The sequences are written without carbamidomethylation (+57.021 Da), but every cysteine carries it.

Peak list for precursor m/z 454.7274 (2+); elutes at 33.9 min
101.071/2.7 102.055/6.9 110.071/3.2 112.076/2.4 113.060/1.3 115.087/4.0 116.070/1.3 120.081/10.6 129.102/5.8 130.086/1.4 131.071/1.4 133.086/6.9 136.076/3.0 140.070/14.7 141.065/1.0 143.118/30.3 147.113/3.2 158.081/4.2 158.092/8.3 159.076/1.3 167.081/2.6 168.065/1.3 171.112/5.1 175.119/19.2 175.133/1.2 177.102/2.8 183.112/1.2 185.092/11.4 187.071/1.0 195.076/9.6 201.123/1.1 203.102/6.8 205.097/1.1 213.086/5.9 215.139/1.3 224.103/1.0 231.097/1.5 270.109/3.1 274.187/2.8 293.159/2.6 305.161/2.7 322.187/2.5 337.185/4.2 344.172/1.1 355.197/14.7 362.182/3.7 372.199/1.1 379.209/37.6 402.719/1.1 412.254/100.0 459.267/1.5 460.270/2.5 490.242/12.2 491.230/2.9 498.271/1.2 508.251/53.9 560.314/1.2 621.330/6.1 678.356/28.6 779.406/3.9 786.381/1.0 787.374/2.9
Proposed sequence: ETGIEGFR (0.99)
Modifications: none | Elemental formula: C39H61N11O14 | Calculated mass: 907.4399 Da | Mass error: +0.3 ppm | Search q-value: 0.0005
Ion assignments:
101.071/2.7(unknown) 102.055/6.9(a1) 110.071/3.2(unknown) 112.076/2.4(unknown) 113.060/1.3(unknown) 115.087/4.0(unknown) 116.070/1.3(unknown) 120.081/10.6(immonium F) 129.102/5.8(unknown) 130.086/1.4(unknown) 131.071/1.4(unknown) 133.086/6.9(unknown) 136.076/3.0(unknown) 140.070/14.7(unknown) 141.065/1.0(internal-TG-H2O) 143.118/30.3(internal-GI-CO) 147.113/3.2(unknown) 158.081/4.2(unknown) 158.092/8.3(y1-NH3) 159.076/1.3(internal-TG) 167.081/2.6(unknown) 168.065/1.3(unknown) 171.112/5.1(internal-GI) 175.119/19.2(y1) 175.133/1.2(unknown) 177.102/2.8(internal-GF-CO) 183.112/1.2(unknown) 185.092/11.4(unknown) 187.071/1.0(internal-EG) 195.076/9.6(unknown) 201.123/1.1(unknown) 203.102/6.8(a2) 205.097/1.1(internal-GF) 213.086/5.9(b2-H2O) 215.139/1.3(unknown) 224.103/1.0(unknown) 231.097/1.5(b2) 270.109/3.1(b3-H2O) 274.187/2.8(unknown) 293.159/2.6(unknown) 305.161/2.7(y2-NH3) 322.187/2.5(y2) 337.185/4.2(unknown) 344.172/1.1(unknown) 355.197/14.7(unknown) 362.182/3.7(y3-NH3) 372.199/1.1(unknown) 379.209/37.6(y3) 402.719/1.1(unknown) 412.254/100.0(unknown) 459.267/1.5(unknown) 460.270/2.5(unknown) 490.242/12.2(y4-H2O) 491.230/2.9(unknown) 498.271/1.2(unknown) 508.251/53.9(y4) 560.314/1.2(unknown) 621.330/6.1(y5) 678.356/28.6(y6) 779.406/3.9(y7) 786.381/1.0(unknown) 787.374/2.9(unknown)

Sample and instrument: The enzyme used for digestion was trypsin. Precursors were fragmented using HCD; instrument: Q Exactive.